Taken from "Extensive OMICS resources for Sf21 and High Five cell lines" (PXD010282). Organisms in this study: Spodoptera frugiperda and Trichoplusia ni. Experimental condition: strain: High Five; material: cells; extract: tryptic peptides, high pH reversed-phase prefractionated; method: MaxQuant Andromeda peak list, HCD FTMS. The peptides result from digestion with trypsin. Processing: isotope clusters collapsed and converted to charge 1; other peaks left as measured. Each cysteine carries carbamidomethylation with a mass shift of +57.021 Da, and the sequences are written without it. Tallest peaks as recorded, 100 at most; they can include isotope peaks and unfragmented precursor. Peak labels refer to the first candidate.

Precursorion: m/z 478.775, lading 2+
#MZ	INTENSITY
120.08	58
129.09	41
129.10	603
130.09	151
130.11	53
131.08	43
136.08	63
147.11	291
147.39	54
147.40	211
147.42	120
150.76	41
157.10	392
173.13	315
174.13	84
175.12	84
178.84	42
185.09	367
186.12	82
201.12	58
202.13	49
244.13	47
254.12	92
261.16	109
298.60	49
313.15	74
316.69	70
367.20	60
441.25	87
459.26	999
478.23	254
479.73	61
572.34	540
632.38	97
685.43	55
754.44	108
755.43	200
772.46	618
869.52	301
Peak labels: 147.11 = y1, 261.16 = y2, 459.26 = y4, 572.34 = y5, 685.43 = y6, 772.46 = y7, 869.52 = y8, 185.09 = b2, 129.10 = y1-H2O, 130.09 = y1-NH3, 441.25 = y4-H2O, 754.44 = y7-H2O, 755.43 = y7-NH3, 254.12 = b3-H2O, 367.20 = b4-H2O, 157.10 = a2, 244.13 = a3, 173.13 = internal SI-CO, 201.12 = internal SI, 313.15 = internal PTN, 130.11 = y1-H2O+i, 174.13 = internal SI-CO+i
First choice: SPSILPTNK (secure, 99%)
Modified residues: none; From protein: RecQ-like DNA helicase BLM (LOC113503569, A0A7E5WL32); Protein positions: 81-89; Taxon: Trichoplusia ni